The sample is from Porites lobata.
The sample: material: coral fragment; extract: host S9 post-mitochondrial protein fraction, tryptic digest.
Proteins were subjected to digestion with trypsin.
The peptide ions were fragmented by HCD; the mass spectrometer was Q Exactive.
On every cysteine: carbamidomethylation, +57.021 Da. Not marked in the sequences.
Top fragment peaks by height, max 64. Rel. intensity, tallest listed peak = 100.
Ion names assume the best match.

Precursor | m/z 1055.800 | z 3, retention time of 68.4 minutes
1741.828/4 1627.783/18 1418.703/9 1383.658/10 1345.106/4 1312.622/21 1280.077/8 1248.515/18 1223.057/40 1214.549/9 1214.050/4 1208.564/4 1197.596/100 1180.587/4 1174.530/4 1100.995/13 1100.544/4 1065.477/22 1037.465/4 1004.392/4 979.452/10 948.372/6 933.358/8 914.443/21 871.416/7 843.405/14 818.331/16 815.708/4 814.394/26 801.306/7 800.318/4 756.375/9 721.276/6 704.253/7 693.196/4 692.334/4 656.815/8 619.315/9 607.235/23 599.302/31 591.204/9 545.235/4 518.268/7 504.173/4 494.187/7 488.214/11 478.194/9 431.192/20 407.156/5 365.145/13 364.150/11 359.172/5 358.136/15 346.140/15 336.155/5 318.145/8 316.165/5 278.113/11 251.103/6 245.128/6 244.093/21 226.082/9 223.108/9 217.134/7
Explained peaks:
PF-28 internal: 217.134
SY-28 internal: 223.108
NE-18 internal: 226.082
NE internal: 244.093
PF internal: 245.128
SY internal: 251.103
YN internal: 278.113
PFA internal: 316.165
a3: 336.155
b3-18: 346.140
NEN internal: 358.136
NPF internal: 359.172
b3: 364.150
SYN internal: 365.145
YNE internal: 407.156
PFAD internal: 431.192
b4: 478.194
ENPF internal: 488.214
SYNE internal: 494.187
y5: 518.268
y12^2+: 599.302
b5: 607.235
y6: 619.315
y13^2+: 656.815
y14^2+: 692.334
b6-17: 704.253
b6: 721.276
y7: 756.375
b7-18: 800.318
b7-17: 801.306
y16^2+: 814.394
b7: 818.331
y8: 843.405
y17^2+: 871.416
y9: 914.443
b8-17: 948.372
y19^2+: 979.452
y21^2+: 1065.477
y11: 1100.544
y22^2+: 1100.995
y23^2+: 1174.530
y12: 1197.596
y24-18^2+: 1214.050
y24-17^2+: 1214.549
y24^2+: 1223.057
y25^2+: 1280.077
y13: 1312.622
y14: 1383.658
y16: 1627.783
y17: 1741.828
Likeliest peptide: [Acetyl]-ASYNENPFAGDSENPFADPSVASHTSNAAR
Est. probability: 99%
Molecular formula: C134H193N39O51
Calculated mass: 3164.3708 Da
Share of listed intensity explained: 88%
Backbone bonds with an ion: 19 of 29
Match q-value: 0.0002
Protein match: Secretory carrier-associated membrane protein (PLOB_00018716, A0ABN8NLD0)
Organism: Porites lobata
Precursor neutral mass: 3164.378 Da